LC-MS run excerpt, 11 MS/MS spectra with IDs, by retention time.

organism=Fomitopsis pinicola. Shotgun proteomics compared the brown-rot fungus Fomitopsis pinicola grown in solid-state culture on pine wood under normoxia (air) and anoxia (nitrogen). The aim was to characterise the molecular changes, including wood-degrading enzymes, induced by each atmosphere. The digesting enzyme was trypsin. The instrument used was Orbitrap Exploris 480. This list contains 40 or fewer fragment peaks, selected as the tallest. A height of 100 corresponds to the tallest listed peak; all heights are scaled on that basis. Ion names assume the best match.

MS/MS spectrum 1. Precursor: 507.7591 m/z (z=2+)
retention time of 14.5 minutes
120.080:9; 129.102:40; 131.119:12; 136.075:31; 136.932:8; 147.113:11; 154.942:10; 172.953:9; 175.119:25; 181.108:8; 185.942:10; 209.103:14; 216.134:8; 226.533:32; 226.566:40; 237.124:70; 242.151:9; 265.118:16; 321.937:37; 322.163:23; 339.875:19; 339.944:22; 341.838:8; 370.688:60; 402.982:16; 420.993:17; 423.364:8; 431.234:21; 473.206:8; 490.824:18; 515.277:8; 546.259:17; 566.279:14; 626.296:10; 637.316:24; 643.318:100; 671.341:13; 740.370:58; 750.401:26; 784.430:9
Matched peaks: y1 +K = 147.113, y6 = 566.279, y8 +IA = 750.401, b2 +TY = 265.118, b6 = 637.316, y1-H2O = 129.102, b4-H2O = 431.234, a2 = 237.124, imm Y = 136.075
First choice: TYIASTSSGK
Probability correct: 90%
Not ruled out: none close
Error: +0.7 ppm
Backbone bonds with an ion: 4 of 9
Measured neutral mass: 1013.504 Da

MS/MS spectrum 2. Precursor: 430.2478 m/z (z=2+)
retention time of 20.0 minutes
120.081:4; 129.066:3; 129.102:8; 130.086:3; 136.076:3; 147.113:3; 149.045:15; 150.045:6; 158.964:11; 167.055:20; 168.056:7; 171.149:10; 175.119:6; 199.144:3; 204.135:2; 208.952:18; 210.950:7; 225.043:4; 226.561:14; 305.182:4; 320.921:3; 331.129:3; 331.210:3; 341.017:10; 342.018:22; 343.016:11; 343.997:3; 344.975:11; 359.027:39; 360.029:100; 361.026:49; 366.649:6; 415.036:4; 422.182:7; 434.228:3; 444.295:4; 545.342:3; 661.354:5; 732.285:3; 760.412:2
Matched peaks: y1 +K = 147.113, y2 +G = 204.135, y3 +T = 305.182, y4 +E = 434.228, y6 +NL = 661.354, b2 +VV = 199.144, y1-H2O = 129.102, y1-NH3 = 130.086, a2 = 171.149
First choice: VVNLETGK
Probability correct: 90%
Not ruled out: none close
Error: -0.0 ppm
Backbone bonds with an ion: 5 of 7
Measured neutral mass: 858.481 Da

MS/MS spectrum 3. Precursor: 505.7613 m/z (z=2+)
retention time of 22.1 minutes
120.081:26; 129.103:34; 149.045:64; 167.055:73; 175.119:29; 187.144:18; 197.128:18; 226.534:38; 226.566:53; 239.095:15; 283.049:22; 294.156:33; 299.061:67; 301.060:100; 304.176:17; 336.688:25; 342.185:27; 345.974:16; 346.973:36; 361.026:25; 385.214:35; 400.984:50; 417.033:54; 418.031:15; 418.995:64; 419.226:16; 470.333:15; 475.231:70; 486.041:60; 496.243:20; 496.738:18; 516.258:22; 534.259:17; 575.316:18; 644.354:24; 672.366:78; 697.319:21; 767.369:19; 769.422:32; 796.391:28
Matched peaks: y4 = 419.226, y5 +D = 534.259, y6 +Y = 697.319, y7 +V = 796.391, y1-H2O = 129.103, b2-H2O = 197.128, a2 = 187.144
First choice: LTVYDSQGK
Probability correct: 90%
Not ruled out: none close
Error: +0.0 ppm
Backbone bonds with an ion: 4 of 8
Measured neutral mass: 1009.508 Da
Another precursor seems to contribute: FRPDKTPPTELGR (3+, m/z 505.28): y1 = 175.119, b2 = 304.176, b4 = 516.258, y5 = 575.316, b5 = 644.354, y6 = 672.366, y7 = 769.422

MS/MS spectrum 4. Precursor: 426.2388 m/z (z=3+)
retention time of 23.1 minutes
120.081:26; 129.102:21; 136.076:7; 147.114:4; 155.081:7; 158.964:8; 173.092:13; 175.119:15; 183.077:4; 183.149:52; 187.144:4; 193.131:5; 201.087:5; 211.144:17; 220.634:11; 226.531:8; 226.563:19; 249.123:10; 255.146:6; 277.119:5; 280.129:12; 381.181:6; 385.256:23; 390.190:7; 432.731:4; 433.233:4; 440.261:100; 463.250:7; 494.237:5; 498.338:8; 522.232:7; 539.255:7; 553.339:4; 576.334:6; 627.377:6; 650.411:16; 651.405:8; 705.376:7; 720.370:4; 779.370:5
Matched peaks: y1 +R = 175.119, y3 +PI = 385.256, y3++ = 193.131, y4 +L = 498.338, y5 +E = 627.377, b4 = 522.232, b6 +KE = 779.370, b6++ = 390.190, b6-H2O++ = 381.181, a4 = 494.237, imm Y = 136.076
First choice: DRSYKELPIR
Probability correct: 99%
Not ruled out: none close
Error: +0.8 ppm
Backbone bonds with an ion: 5 of 9
Measured neutral mass: 1275.695 Da

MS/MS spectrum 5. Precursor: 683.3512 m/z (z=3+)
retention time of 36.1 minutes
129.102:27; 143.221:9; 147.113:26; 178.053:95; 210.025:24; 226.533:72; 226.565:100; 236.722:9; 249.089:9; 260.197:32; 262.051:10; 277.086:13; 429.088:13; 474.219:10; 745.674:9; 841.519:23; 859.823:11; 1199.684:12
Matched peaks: y1 +K = 147.113, y2 +I = 260.197, y7 = 841.519, y10 +PFN = 1199.684, b2 +M[Oxidation]E = 277.086, y1-H2O = 129.102, a2 = 249.089, int SKEE = 474.219
First choice: M[Oxidation]EVSKEEPFNPIKQDIK
Probability correct: 90%
Not ruled out: none close
Error: +1.1 ppm
Backbone bonds with an ion: 5 of 16
Measured neutral mass: 2047.032 Da

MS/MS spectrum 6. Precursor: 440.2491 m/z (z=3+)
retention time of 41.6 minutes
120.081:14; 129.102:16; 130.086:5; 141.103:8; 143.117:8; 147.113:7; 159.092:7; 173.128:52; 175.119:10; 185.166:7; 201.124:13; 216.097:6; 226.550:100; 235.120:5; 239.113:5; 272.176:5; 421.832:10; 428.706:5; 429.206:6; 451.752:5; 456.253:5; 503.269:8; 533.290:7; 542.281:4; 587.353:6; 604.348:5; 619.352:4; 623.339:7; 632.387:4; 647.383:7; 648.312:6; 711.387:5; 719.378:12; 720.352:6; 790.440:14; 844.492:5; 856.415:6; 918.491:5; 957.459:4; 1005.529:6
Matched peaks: y1 +K = 147.113, y7 = 790.440, y8 +Q = 918.491, y9 +S = 1005.529, y9++ = 503.269, b2 +SL = 201.124, y1-H2O = 129.102, y1-NH3 = 130.086, a2 = 173.128
First choice: SLISQASSELRK
Probability correct: 90%
Not ruled out: none close
Error: +0.2 ppm
Backbone bonds with an ion: 5 of 11
Measured neutral mass: 1317.725 Da

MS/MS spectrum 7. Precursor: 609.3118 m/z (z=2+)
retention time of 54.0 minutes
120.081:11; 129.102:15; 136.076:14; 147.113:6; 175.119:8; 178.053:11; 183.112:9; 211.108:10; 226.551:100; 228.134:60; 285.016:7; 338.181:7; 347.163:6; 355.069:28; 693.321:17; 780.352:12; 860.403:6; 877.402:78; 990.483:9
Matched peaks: y1 +R = 175.119, y2 +Y = 338.181, y5 +PEE = 693.321, y5++ = 347.163, y6 +S = 780.352, y7 +P = 877.402, y8 +L = 990.483, b2 +LN = 228.134, b2-NH3 = 211.108, imm Y = 136.076
First choice: LNLPSPEEYR
Probability correct: 99%
Not ruled out: none close
Error: +0.2 ppm
Backbone bonds with an ion: 6 of 9
Measured neutral mass: 1216.609 Da

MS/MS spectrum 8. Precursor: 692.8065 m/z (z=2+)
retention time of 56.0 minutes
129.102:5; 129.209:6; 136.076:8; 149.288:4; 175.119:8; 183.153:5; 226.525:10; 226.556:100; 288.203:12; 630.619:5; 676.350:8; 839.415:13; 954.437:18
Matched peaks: y1 +R = 175.119, y2 +I = 288.203, y5 +C[Carbamidomethyl]LD = 676.350, y6 +Y = 839.415, y7 +D = 954.437, imm Y = 136.076
First choice: ESDVDYC[Carbamidomethyl]LDIR
Probability correct: 99%
Not ruled out: none close
Error: +0.6 ppm
Backbone bonds with an ion: 5 of 10
Measured neutral mass: 1383.598 Da

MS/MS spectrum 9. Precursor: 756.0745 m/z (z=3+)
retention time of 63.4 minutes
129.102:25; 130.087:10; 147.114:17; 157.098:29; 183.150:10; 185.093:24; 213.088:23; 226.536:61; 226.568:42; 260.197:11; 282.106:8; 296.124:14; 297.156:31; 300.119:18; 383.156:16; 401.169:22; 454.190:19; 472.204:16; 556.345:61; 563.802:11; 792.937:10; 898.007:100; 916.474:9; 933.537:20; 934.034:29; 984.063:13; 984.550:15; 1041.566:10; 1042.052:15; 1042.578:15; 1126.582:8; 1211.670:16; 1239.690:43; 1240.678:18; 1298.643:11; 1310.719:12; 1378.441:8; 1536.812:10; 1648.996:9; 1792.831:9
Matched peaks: y1 +K = 147.114, y2 +L = 260.197, y5 +PAQ = 556.345, y14++ = 792.937, y16++ +PL = 898.007, y17++ +A = 933.537, y18++ +T = 984.063, y19++ +D = 1041.566, b2 +SP = 185.093, b3 +D = 300.119, b4 +T = 401.169, b5 +A = 472.204, y1-H2O = 129.102, y1-NH3 = 130.087, b3-H2O = 282.106, b4-H2O = 383.156, b5-H2O = 454.190, a2 = 157.098, int PD = 213.088, int PAQ = 297.156, y17++ 13C = 934.034
First choice: SPDTAPLIYRPEGEAIPAQLK
Probability correct: 90%
Not ruled out: none close
Error: +0.5 ppm
Backbone bonds with an ion: 8 of 20
Measured neutral mass: 2265.202 Da

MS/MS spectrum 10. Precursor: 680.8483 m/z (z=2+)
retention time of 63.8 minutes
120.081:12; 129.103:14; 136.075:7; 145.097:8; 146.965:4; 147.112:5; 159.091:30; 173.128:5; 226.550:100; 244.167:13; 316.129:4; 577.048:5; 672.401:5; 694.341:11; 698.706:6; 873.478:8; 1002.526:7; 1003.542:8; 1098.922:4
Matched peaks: y1 +K = 147.112, y2 +P = 244.167, y6 = 672.401, y8 +NS = 873.478, y9 +E = 1002.526, y1-H2O = 129.103, a2 = 145.097, imm F = 120.081, imm W = 159.091
First choice: TAWENSPIFAPK
Probability correct: 90%
Not ruled out: none close
Error: -0.2 ppm
Backbone bonds with an ion: 5 of 11
Measured neutral mass: 1359.682 Da

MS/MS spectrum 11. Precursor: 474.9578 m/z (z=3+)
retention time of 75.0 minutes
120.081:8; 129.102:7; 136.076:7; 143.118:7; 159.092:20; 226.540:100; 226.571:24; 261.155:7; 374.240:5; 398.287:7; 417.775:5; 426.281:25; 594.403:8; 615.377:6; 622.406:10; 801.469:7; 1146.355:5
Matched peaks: y3 +GGK = 261.155, y4 +L = 374.240, y6 +QL = 615.377, y7 +W = 801.469, b4 = 426.281, b6 +PV = 622.406, y1-H2O = 129.102, a4 = 398.287, a6 = 594.403, imm W = 159.092
First choice: RLGVPVWQLLGGK
Probability correct: 90%
Not ruled out: none close
Error: +0.6 ppm
Backbone bonds with an ion: 5 of 12
Measured neutral mass: 1421.852 Da